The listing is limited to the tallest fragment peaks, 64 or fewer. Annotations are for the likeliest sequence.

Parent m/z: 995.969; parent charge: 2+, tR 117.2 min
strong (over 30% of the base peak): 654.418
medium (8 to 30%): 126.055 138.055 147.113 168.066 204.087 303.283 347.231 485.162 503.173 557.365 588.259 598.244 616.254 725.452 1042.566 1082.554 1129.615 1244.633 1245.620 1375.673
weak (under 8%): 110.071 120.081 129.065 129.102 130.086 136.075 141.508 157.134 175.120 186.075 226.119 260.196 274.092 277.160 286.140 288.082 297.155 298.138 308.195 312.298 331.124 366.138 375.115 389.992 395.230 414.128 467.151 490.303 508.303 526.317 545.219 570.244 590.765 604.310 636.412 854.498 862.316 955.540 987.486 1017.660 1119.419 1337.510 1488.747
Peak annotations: 147.113 y1+, 260.196 y2+, 347.231 y3+, 557.365 y5+, 654.418 y6+, 725.452 y7+, 854.498 y8+, 955.540 y9+, 1042.566 y10+, 1129.615 y11+, 1244.633 y12+, 1375.673 y13+, 1488.747 y14+, 129.065 b2+, 331.124 b4+, 503.173 b6+, 616.254 b7+, 862.316 b9+, 1337.510 b14+, 129.102 y1-H2O+, 130.086 y1-NH3+, 636.412 y6-H2O+, 485.162 b6-H2O+, 598.244 b7-H2O+, 1119.419 b12-H2O+, 588.259 a7+, 286.140 GDI internal, 288.082 DGD internal, 298.138 EAP internal, 308.195 PPI internal, 375.115 SDGD internal, 395.230 PPIS internal
ID: AGSDGDIMDSSTEAPPISIK (almost certain, 99%)
Share of listed intensity explained: 66%; Bonds covered: 15 of 19; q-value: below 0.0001; Source protein: Capping protein, Arp2/3 and myosin-I linker protein 2 (CARMIL2, Q6F5E8); Location: 1244-1263; Protein's organism: Homo sapiens; Measured neutral mass: 1989.923 Da; Order not shown by the fragments: A1-G2, S3-D4, G5-D6, P16-I17

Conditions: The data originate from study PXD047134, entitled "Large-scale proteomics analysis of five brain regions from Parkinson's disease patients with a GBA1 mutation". In terms of species, the sample is from Homo sapiens. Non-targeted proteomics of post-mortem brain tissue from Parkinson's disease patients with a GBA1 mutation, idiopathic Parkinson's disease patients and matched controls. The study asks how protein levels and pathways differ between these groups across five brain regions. Experimental condition: material: brain tissue; clinical group: control. Peptides were generated by digestion with trypsin. Spectra were recorded on Q Exactive HF using HCD fragmentation.